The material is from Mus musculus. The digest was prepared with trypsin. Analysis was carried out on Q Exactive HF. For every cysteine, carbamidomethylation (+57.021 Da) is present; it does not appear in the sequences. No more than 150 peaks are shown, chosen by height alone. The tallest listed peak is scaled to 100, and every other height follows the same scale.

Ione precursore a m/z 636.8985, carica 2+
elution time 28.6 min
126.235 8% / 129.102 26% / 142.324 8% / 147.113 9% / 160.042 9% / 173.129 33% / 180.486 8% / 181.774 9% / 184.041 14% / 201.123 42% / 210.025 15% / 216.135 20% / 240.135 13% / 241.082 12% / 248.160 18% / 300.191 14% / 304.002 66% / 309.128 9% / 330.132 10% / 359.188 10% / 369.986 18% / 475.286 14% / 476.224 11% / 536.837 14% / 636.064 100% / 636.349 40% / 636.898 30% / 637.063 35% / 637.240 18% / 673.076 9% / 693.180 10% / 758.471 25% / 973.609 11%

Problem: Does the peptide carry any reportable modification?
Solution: No modification to report.

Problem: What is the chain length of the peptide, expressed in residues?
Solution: It has 12 residues.

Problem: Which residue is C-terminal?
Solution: That is lysine (K).

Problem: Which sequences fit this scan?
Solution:
- SLVSKGILVQTK - 0.99

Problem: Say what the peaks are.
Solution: y1-H2O 129.10, y1 147.11, a2 173.13, b2 201.12, SK internal 216.14, y2 248.16, b3 300.19, y3-NH3 359.19, y4 475.29, y10++ 536.84, prec++ 636.90, y7 758.47, y9 973.61

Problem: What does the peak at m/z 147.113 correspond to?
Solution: The identity of the m/z 147.113 peak is y1: the last residue (K), charge 1+.

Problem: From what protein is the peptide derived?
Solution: Histone H1.2 (H1-2, P15864), residues 86 to 97.

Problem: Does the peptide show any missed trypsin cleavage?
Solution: The enzyme failed to cut after K5, giving a count of 1.